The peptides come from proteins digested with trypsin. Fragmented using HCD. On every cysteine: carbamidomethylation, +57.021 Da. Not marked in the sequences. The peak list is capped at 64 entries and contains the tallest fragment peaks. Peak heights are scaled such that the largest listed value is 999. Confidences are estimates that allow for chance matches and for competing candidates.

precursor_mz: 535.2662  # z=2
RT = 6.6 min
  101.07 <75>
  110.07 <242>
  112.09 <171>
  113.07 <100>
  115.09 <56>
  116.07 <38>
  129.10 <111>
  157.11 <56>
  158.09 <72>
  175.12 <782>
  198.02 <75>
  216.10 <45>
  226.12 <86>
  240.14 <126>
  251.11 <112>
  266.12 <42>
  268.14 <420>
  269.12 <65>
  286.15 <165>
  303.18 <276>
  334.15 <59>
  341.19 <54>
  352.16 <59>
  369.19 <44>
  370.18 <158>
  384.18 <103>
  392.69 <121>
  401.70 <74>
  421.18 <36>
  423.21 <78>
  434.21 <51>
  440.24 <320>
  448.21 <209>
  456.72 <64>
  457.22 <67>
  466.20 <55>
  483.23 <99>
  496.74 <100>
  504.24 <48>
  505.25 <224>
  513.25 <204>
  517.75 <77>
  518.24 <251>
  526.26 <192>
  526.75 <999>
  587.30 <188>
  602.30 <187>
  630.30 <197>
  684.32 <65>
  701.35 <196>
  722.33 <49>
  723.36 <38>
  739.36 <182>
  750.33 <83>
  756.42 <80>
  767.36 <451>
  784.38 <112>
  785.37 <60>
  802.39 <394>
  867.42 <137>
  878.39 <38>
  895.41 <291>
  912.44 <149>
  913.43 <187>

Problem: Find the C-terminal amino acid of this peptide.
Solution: Arginine, i.e. R.

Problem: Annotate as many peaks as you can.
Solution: prec-NH3²⁺ = 526.75, y1 = 175.12, b6 = 767.36, b2 = 268.14, y6 = 802.39, y3 = 440.24, b7 = 895.41, y2 = 303.18, imm. H = 110.07, b7²⁺ = 448.21, b5 = 630.30, y5 = 701.35, prec-H2O²⁺ = 526.26, y4 = 587.30, a5 = 602.30, a6 = 739.36, imm. R-NH3 = 112.09, y2-NH3 = 286.15, a7 = 867.42, a2 = 240.14, y6-H2O²⁺ = 392.69, y6-H2O = 784.38, b2-NH3 = 251.11, b6²⁺ = 384.18, b4 = 483.23, b6-NH3 = 750.33, y3-NH3 = 423.21, imm. Q = 101.07, y6²⁺ = 401.70, y1-NH3 = 158.09, y5-NH3 = 684.32, y6-NH3 = 785.37, b3-NH3 = 352.16, y1-H2O = 157.11, b4-NH3 = 466.20, a3 = 341.19, int. TN = 216.10, b3 = 369.19, int. HQ = 266.12, b7-NH3 = 878.39

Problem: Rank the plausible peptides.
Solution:
  (pyro)-QRTNFHQR	high

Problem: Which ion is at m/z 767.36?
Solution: The signal at m/z 767.36 is annotated b6: the first 6 residues (QRTNFH), charge 1+.

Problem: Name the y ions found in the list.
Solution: y1, y2, y3, y4, y5 and y6.

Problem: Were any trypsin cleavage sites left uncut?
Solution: The sequence shows 1: after R2.